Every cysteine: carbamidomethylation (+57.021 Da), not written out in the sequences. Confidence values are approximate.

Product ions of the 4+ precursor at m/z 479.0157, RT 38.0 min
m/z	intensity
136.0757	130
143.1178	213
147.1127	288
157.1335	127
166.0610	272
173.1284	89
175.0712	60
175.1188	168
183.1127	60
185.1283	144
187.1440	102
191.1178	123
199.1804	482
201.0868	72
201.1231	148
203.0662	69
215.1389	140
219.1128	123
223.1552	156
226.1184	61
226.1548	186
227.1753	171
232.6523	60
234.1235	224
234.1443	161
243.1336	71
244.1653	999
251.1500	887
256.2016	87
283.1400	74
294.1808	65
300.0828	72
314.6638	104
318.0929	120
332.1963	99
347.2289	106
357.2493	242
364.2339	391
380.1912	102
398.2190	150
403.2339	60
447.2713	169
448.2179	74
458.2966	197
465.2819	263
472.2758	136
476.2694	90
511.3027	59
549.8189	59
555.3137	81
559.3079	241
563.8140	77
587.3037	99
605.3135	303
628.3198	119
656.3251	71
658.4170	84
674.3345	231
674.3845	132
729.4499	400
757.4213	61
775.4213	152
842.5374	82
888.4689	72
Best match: IHLTIGDKFTLDSDLPK
Posterior probability: 0.99
Calculated monoisotopic mass: 1912.0306 Da; Mass error: +1.6 ppm; Cleavages seen: 11 of 16; Observed mass: 1912.034 Da
Marked peaks: 147.1127: y1 | 175.0712: DS-28 internal | 187.1440: LT-28 internal | 203.0662: DS internal | 215.1389: LT internal | 223.1552: a2 | 226.1548: y2-18 | 244.1653: y2 | 251.1500: b2 | 300.0828: DSD-18 internal | 318.0929: DSD internal | 357.2493: y3 | 364.2339: b3 | 447.2713: b4-18 | 448.2179: GDKF internal | 465.2819: b4 | 472.2758: y4 | 559.3079: y5 | 563.8140: b10^2+ | 656.3251: y6-18 | 674.3345: y6 | 888.4689: y8

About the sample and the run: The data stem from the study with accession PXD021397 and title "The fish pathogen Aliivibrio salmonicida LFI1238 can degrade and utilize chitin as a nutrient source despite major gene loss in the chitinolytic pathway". Taxonomy: Aliivibrio salmonicida LFI1238. The sample: strain: LFI1238; medium: minimal medium with 1% beta-chitin as sole carbon source; time: mid-exponential phase. Cleaved with trypsin. Setup: Q Exactive, HCD.